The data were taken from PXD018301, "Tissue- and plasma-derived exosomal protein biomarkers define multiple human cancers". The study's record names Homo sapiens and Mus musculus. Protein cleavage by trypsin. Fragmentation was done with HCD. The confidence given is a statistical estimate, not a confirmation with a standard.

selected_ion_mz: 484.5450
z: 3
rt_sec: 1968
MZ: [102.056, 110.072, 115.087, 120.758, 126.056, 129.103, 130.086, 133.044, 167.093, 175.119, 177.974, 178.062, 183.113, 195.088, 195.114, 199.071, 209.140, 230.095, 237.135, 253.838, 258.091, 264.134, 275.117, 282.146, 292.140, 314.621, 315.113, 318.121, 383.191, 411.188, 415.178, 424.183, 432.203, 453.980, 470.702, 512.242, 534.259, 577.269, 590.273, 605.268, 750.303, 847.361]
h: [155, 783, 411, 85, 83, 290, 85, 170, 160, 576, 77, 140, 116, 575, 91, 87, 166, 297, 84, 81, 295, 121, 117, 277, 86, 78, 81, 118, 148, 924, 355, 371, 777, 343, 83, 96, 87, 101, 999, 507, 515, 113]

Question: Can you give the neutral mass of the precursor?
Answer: (m/z − 1.00728) × 3 = 1450.613 Da.

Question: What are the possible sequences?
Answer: GHPPSEPC(+57.02)GTPC(+57.02)R, 99%

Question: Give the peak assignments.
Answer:
175.119  y1
432.203  y3
590.273  y5
750.303  y6
847.361  y7
424.183  y7^2
195.088  b2
292.140  b3
605.268  b6
318.121  y2-NH3
415.178  y3-NH3
167.093  a2
577.269  a6
195.114  PP internal
230.095  PC(+57.02)-CO internal
258.091  PC(+57.02) internal
264.134  PPS-H2O internal
282.146  PPS internal
315.113  PC(+57.02)G internal
411.188  PPSE internal
102.056  immonium E
110.072  immonium H
133.044  immonium C(cam)

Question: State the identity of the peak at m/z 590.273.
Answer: The identity of the m/z 590.273 peak is y5: the last 5 residues (GTPCR), charge 1+.

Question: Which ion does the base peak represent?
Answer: That's y5 at m/z 590.273, in other words the last 5 residues (GTPCR), charge 1+.

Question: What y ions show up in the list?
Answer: y1, y3, y5, y6 and y7.